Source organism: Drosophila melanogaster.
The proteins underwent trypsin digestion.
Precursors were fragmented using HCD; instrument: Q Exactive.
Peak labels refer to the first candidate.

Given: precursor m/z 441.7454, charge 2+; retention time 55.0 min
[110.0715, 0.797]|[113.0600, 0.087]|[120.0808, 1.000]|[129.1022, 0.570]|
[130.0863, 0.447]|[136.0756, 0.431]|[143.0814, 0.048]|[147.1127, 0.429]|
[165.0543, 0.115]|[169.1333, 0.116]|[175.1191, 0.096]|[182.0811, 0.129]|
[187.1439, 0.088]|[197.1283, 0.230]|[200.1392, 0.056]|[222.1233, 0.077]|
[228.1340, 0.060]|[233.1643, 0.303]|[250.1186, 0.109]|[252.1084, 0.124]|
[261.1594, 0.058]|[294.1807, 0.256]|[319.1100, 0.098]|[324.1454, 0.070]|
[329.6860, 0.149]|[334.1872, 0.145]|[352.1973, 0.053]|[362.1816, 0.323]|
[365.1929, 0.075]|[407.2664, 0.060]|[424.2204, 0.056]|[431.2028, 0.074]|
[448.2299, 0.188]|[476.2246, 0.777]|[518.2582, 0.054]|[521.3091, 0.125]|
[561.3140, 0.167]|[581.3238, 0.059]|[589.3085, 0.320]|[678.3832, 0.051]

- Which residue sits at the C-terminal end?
  K, lysine.

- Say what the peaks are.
  y(1) +K 147.1127
y(2) +F 294.1807
y(3) +L 407.2664
y(4) +N 521.3091
y(4) 2+ 261.1594
y(5) 2+ +H 329.6860
b(3) +(-17.03)-QLH 362.1816
b(4) +N 476.2246
b(5) +L 589.3085
y(1)-H2O 129.1022
y(1)-NH3 130.0863
a(2) 197.1283
a(3) 334.1872
a(4) 448.2299
a(5) 561.3140
int NL-CO 200.1392
int NL 228.1340
int HN 252.1084
int LHN 365.1929
Imm-H 110.0715
Imm-F 120.0808

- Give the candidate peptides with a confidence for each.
  (-17.03)-QLHNLFK (near certain, 99%)

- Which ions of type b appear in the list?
  b3, b4 and b5.